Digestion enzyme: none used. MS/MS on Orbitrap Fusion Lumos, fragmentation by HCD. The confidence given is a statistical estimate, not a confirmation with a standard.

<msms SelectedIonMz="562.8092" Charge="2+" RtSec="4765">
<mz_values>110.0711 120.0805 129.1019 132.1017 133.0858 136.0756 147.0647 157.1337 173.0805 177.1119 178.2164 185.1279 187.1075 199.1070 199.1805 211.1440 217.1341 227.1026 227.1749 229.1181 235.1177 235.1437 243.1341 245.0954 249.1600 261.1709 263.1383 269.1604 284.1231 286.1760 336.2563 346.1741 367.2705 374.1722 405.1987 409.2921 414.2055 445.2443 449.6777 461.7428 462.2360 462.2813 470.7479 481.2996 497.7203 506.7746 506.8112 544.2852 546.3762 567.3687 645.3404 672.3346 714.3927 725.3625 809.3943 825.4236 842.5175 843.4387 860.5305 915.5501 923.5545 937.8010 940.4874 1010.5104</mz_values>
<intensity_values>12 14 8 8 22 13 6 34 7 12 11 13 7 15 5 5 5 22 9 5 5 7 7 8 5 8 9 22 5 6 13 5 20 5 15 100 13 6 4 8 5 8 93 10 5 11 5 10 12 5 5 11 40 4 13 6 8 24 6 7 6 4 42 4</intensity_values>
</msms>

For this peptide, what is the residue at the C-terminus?
That is leucine or isoleucine (L/I).

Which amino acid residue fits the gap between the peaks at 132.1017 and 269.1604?
Difference 137.0587, in line with histidine (H) (residue mass 137.0589).

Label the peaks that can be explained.
y1 +L (132.10), y2 +H (269.16), y4 +FQ (544.29), y6 +GL (714.39), y7 +E (843.44), y8 +P (940.49), y8^2+ (470.75), b2 +AL (185.13), y7-H2O (825.42), y8-H2O^2+ (461.74), y8-NH3^2+ (462.24), a2 (157.13), PEG internal (284.12), PEGLFQ internal (672.33), immonium H (110.07), immonium F (120.08)

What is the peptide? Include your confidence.
ALPEGLFQHL
Confidence: very strong, 99%

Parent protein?
Carboxypeptidase N subunit 2 (CPN2, P22792), residues 135 to 144.

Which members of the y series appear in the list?
y1, y2, y4, y6, y7 and y8.